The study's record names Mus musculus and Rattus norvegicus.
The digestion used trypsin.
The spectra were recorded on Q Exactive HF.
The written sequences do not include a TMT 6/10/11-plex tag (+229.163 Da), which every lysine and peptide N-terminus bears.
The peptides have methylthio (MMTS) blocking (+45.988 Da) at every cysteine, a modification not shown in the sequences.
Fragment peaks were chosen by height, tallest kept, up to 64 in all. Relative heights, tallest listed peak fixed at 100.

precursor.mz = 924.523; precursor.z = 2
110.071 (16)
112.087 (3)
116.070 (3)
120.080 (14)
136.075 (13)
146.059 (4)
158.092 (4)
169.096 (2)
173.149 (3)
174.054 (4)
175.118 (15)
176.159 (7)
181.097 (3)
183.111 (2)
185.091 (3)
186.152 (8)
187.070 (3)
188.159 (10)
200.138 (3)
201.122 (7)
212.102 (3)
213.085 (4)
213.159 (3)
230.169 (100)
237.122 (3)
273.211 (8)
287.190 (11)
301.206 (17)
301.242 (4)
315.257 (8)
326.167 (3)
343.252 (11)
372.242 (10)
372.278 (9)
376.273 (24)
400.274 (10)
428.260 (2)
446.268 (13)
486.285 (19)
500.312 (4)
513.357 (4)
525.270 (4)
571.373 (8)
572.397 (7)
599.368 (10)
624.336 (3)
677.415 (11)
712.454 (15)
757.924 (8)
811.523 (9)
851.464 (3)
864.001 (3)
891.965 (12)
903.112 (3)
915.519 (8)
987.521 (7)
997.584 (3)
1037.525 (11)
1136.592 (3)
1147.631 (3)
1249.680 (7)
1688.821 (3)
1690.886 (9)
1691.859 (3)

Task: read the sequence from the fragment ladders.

The neutral mass calculated from the precursor m/z 924.523 and charge 2+ is 1847.031 Da.

y ladder, starting at 19.018 for water plus a proton, read from the C-terminus:
y1 376.273: +357.255 = K(+229.16)
y2 525.270: +148.997 = C(+45.99)
y3 624.336: +99.066 = V
y5 851.464: +227.128 = a gap consistent with A + R, or L/I + N, or Q + V
y? 1037.525: +186.061 = a gap consistent with W, or A + D, or E + G
y? 1136.592: +99.067 = V
y? 1249.680: +113.088 = L/I
Final y -> MH+: 598.36 = unidentified residues

The b ions, taken from the N-terminus, build up from a proton (1.007):
b1 301.206: +300.199 = A with the terminal +229.16
b2 372.242: +71.036 = A
b3 486.285: +114.043 = N
b4 599.368: +113.083 = L/I
b5 712.454: +113.086 = L/I
b6 811.523: +99.069 = V
b? 997.584: +186.061 = a gap consistent with W, or A + D, or E + G

These singly charged ions give only part of the sequence: AANLLV(186.061 Da)(227.128 Da)VCK. L stands for leucine or isoleucine, which have the same mass.

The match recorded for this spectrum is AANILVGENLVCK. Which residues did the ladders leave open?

GE accounts for the 186.061 gap (calc. 186.064).
NL accounts for the 227.128 gap (calc. 227.127).
Peptide mass: 1847.041 Da (calculated).

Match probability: 99%
Peak assignments: tag ion 230.169 | a1 273.211 | b1 301.206 | b2 372.242 | y1 376.273 | b3 486.285 | y2 525.270 | a4 571.373 | b4 599.368 | y3 624.336 | b5 712.454 | b6 811.523 | y5 851.464 | precursor-H2O++ 915.519 | b8 997.584 | y7 1037.525 | y8 1136.592 | y9 1249.680